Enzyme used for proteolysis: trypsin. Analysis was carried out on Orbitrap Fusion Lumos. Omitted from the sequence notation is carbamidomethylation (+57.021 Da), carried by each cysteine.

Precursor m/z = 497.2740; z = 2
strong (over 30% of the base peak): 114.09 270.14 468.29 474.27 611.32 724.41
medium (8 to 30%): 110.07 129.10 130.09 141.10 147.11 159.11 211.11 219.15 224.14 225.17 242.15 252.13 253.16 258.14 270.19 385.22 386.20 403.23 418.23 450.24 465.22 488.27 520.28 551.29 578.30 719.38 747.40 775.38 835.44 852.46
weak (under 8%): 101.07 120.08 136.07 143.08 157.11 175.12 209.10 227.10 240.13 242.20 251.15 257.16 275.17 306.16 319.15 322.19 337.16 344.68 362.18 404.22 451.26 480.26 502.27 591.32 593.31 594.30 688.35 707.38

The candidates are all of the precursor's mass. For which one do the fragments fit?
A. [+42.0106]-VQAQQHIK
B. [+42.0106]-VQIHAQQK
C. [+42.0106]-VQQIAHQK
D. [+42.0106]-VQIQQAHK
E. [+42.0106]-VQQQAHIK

Choose B, [+42.0106]-VQIHAQQK. Tally of matched b and y ions: 4 for A, 12 for B, 6 for C, 6 for D and 5 for E.

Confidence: 0.85
Fragment annotation: 147.11: y1, 275.17: y2, 403.23: y3, 474.27: y4, 611.32: y5, 306.16: y5++, 724.41: y6, 852.46: y7, 270.14: b2, 520.28: b4, 591.32: b5, 719.38: b6, 129.10: y1-H2O, 130.09: y1-NH3, 257.16: y2-H2O, 258.14: y2-NH3, 385.22: y3-H2O, 386.20: y3-NH3, 707.38: y6-NH3, 835.44: y7-NH3, 418.23: y7-NH3++, 252.13: b2-H2O, 502.27: b4-H2O, 114.09: a1, 242.15: a2, 488.27: parent-H2O++, 209.10: int(HA), 251.15: int(IH), 322.19: int(IHA), 337.16: int(HAQ), 450.24: int(QIHA), 101.07: imm(Q), 110.07: imm(H)